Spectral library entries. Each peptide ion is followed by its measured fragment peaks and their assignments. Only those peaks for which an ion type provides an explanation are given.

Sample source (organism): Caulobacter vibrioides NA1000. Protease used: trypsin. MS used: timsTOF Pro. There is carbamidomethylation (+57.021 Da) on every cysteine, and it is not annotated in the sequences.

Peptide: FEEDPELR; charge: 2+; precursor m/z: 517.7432
(249.123, 0.13) = a2
(259.090, 0.03) = int EE
(277.117, 0.05) = b2
(288.202, 0.02) = y2
(340.188, 0.03) = int PEL
(388.153, 0.06) = b3-H2O
(406.163, 0.07) = b3
(514.296, 1.00) = y4
(629.321, 0.33) = y5
(758.367, 0.50) = y6
(887.412, 0.20) = y7
Confidence: very high

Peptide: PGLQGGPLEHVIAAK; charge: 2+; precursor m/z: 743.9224
(268.166, 0.03) = b3
(289.185, 0.02) = y3
(396.223, 0.05) = b4
(402.270, 0.03) = y4
(453.247, 0.01) = b5
(501.337, 0.03) = y5
(510.269, 0.01) = b6
(599.835, 0.03) = b12²⁺
(610.338, 0.02) = y12²⁺
(610.843, 0.02) = y12²⁺+i
(635.350, 0.04) = b13²⁺
(638.393, 0.02) = y6
(666.884, 0.01) = y13²⁺
(670.870, 0.03) = b14²⁺
(695.396, 0.01) = y14²⁺
(720.396, 0.01) = b8
(735.422, 0.01) = p-NH3²⁺
(849.451, 0.02) = b9
(977.576, 0.04) = y9
(986.505, 0.09) = b10
(1034.594, 0.03) = y10
(1085.576, 0.07) = b11
(1091.622, 0.06) = y11
(1198.661, 0.03) = b12
(1202.668, 0.06) = y12-NH3
(1340.731, 0.07) = b14
(1389.783, 0.03) = y14
(1486.837, 1.00) = p
Confidence: very high

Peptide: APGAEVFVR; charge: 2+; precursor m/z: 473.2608
(357.177, 0.06) = int GAEV
(398.203, 0.04) = a5
(421.248, 0.05) = y3
(426.203, 0.05) = b5
(428.740, 0.05) = y8-H2O²⁺
(429.233, 0.10) = y8-NH3²⁺
(464.748, 0.04) = p-NH3²⁺
(520.321, 0.30) = y4
(601.294, 0.33) = int PGAEVF
(649.369, 0.34) = y5
(720.400, 0.24) = y6
(777.423, 1.00) = y7
(874.480, 0.83) = y8
Confidence: very high